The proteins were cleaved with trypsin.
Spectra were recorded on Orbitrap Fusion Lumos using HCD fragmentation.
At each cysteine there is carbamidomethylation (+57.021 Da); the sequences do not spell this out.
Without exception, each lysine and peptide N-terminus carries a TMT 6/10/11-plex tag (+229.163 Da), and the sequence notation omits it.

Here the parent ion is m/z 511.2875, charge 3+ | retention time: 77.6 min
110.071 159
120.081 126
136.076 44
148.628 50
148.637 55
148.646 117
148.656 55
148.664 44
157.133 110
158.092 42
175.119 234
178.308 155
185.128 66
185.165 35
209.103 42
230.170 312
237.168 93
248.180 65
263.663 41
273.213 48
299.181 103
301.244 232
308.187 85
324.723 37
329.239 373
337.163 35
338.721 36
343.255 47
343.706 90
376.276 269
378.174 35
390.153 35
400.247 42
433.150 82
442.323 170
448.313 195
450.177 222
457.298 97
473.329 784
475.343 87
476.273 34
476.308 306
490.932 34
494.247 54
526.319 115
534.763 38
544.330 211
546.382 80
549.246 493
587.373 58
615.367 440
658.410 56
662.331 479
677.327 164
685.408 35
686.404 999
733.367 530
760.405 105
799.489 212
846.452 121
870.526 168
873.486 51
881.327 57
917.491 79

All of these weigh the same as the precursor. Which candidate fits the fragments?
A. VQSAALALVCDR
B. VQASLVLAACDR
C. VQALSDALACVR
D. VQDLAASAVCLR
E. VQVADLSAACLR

Choose A, VQSAALALVCDR.

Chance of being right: 99%
Ion assignments:
* 157.133 = int AL-28
* 158.092 = y1-17
* 175.119 = y1
* 185.128 = int AL
* 230.170 = intact tag
* 301.244 = a1
* 329.239 = b1
* 433.150 = y3-17
* 450.177 = y3
* 457.298 = b2
* 526.319 = b3-18
* 544.330 = b3
* 549.246 = y4
* 587.373 = a4
* 615.367 = b4
* 658.410 = a5
* 662.331 = y5
* 686.404 = b5
* 733.367 = y6
* 799.489 = b6
* 846.452 = y7
* 870.526 = b7
* 917.491 = y8